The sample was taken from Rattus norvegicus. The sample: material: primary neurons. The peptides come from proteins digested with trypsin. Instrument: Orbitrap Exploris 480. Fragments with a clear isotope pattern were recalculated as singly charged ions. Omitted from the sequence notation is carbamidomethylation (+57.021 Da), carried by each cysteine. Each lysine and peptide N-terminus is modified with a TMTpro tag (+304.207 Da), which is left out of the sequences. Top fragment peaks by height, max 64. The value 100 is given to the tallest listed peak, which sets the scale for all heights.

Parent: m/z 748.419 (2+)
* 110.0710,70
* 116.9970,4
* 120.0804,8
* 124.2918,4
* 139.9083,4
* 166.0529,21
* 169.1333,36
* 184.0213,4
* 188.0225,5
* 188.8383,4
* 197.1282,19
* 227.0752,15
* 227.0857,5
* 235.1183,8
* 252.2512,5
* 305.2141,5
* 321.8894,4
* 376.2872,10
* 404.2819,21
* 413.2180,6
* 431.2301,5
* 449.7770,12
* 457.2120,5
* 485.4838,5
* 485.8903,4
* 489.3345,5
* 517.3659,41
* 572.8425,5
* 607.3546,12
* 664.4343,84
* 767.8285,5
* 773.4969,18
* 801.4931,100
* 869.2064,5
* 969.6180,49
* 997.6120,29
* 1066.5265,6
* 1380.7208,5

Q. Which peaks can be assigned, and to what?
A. 110.07 -> imm H, 120.08 -> imm F, 166.05 -> y1, 169.13 -> int. PV-CO, 197.13 -> int. PV, 235.12 -> int. HP, 305.21 -> cleaved tag, 376.29 -> a1, 404.28 -> b1, 431.23 -> int. PVFS, 449.78 -> b5 2+, 517.37 -> b2, 572.84 -> b7 2+, 607.35 -> b8-H2O 2+, 664.43 -> b3, 773.50 -> a4, 801.49 -> b4, 969.62 -> a6, 997.61 -> b6

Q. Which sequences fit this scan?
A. VIFHPVFSVM(+15.99) [99%]

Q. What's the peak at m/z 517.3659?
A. The peak at m/z 517.3659 is b2: the first 2 residues (VI), charge 1+.

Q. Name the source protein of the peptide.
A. Platelet-activating factor acetylhydrolase IB subunit alpha (Pafah1b1, P63004), residues 114 to 123.

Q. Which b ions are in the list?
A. b1, b2, b3, b4, b5, b6 and b7.